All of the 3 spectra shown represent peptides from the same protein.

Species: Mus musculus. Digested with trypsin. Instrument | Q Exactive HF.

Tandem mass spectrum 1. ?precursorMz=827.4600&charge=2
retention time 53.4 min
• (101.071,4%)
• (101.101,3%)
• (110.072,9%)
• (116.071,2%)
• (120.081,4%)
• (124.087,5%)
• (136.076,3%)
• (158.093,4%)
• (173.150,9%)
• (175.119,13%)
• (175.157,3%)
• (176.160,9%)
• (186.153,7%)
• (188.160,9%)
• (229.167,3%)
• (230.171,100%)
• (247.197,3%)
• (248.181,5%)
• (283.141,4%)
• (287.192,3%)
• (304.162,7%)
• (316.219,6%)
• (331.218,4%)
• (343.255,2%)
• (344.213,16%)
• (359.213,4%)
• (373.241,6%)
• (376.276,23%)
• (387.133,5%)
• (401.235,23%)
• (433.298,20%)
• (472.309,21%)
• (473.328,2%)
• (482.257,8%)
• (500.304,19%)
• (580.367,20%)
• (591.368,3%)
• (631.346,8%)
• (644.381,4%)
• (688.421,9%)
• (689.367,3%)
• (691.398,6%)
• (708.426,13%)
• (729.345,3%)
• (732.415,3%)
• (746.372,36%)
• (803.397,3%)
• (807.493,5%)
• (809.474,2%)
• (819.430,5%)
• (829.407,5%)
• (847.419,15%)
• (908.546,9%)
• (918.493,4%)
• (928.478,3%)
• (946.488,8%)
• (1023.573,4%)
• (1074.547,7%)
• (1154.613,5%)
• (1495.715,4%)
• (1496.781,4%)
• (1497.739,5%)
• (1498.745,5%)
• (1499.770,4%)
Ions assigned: {"y1 +K[+229.1629]": 376.276, "y2 +G": 433.298, "y3 +F": 580.367, "y4 +Q": 708.426, "y5 +V": 807.493, "y6 +T": 908.546, "y7 +D": 1023.573, "y8 +M": 1154.613, "b1 +[+229.1629]-N": 344.213, "b2 +G": 401.235, "b3 +V": 500.304, "b4 +M": 631.346, "b5 +D": 746.372, "b6 +T": 847.419, "b7 +V": 946.488, "b8 +Q": 1074.547, "y4-NH3": 691.398, "b5-NH3": 729.345, "b6-H2O": 829.407, "b7-H2O": 928.478, "a1": 316.219, "a2": 373.241, "a3": 472.309, "a6": 819.430, "a7": 918.493, "imm(Q)": 101.071, "imm(F)": 120.081, "tag ion": 230.171}
Putative peptide: [+229.1629]-NGVMDTVQFGK[+229.1629]
Estimated probability: 99%

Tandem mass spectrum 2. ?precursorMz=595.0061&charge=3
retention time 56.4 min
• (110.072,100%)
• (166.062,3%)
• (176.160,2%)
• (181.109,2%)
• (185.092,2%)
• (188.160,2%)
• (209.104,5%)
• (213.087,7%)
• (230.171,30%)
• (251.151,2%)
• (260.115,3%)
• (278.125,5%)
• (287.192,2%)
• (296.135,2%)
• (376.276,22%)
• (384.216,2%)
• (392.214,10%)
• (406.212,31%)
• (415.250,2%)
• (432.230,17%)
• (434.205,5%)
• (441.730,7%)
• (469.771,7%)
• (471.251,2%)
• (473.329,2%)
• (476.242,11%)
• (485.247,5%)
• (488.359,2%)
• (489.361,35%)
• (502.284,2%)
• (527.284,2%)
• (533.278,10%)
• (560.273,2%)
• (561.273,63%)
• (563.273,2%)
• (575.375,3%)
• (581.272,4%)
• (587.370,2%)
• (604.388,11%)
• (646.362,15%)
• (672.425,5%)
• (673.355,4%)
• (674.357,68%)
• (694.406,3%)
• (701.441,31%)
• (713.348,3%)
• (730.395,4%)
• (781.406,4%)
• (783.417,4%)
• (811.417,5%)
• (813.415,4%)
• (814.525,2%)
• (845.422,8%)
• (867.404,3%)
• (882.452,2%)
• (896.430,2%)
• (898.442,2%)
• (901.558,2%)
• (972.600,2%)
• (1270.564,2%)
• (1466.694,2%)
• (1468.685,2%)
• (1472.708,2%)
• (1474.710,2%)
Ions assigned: {"y1 +K[+229.1629]": 376.276, "y2 +L": 489.361, "y3 +D": 604.388, "y4 +P": 701.441, "y5 +L": 814.525, "y6 +S": 901.558, "y7 +A": 972.600, "b2 +[+229.1629]-SD": 432.230, "b3 +E": 561.273, "b4 +I": 674.357, "b5 +H": 811.417, "b5^2": 406.212, "b6 +A": 882.452, "b6^2": 441.730, "b7^2 +S": 485.247, "b7-H2O^2": 476.242, "a3": 533.278, "a4": 646.362, "a5": 783.417, "HA-CO internal": 181.109, "PD-CO internal": 185.092, "HA internal": 209.104, "PD internal": 213.087, "IH internal": 251.151, "HAS-H2O internal": 278.125, "HAS internal": 296.135, "imm(H)": 110.072, "tag ion": 230.171}
Putative peptide: [+229.1629]-SDEIHASLPDLK[+229.1629]
Estimated probability: 99%

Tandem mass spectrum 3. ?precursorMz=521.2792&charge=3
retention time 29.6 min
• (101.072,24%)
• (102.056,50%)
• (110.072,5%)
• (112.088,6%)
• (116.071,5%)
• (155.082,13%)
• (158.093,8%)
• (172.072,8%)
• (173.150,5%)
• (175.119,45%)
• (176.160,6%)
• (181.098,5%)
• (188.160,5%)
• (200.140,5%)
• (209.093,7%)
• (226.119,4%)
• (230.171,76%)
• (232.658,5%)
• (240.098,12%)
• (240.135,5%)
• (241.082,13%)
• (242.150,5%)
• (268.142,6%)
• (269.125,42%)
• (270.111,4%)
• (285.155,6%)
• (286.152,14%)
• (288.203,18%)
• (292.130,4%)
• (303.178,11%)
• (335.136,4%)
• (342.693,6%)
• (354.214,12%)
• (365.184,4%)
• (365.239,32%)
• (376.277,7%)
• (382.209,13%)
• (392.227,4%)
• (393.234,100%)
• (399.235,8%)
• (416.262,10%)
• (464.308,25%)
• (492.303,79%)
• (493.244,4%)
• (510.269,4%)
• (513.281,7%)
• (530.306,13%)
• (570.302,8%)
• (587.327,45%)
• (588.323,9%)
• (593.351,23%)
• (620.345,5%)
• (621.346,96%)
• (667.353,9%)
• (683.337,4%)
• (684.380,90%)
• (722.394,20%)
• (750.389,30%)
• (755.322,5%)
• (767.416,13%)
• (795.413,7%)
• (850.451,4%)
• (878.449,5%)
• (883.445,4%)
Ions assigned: {"y1 +R": 175.119, "y2 +Q": 303.178, "y3 +L": 416.262, "y4 +N": 530.306, "y5 +G": 587.327, "y6 +P": 684.380, "y6^2": 342.693, "b1 +[+229.1629]-Y": 393.234, "b2 +V": 492.303, "b3 +E": 621.346, "b4 +E": 750.389, "b5 +Q": 878.449, "y1-NH3": 158.093, "y2-NH3": 286.152, "y3-NH3": 399.235, "y4-NH3": 513.281, "y5-NH3": 570.302, "y6-NH3": 667.353, "y7-NH3": 795.413, "a1": 365.239, "a2": 464.308, "a3": 593.351, "a4": 722.394, "a5": 850.451, "PG internal": 155.082, "GN internal": 172.072, "QP internal": 226.119, "LQ internal": 242.150, "PGN internal": 269.125, "GNL internal": 285.155, "PGNL internal": 382.209, "PGNLQ internal": 510.269, "imm(Q)": 101.072, "imm(E)": 102.056, "imm(R-NH3)": 112.088, "tag ion": 230.171}
Putative peptide: [+229.1629]-YVEEQPGNLQR
Estimated probability: 99%

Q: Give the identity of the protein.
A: MICOS complex subunit Mic27 (Apool, Q78IK4).

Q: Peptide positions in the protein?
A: YVEEQPGNLQR (53-63), NGVMDTVQFGK (88-98), SDEIHASLPDLK (204-215).

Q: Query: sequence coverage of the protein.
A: The sequence coverage is 34 of 265 residues, equal to 13%.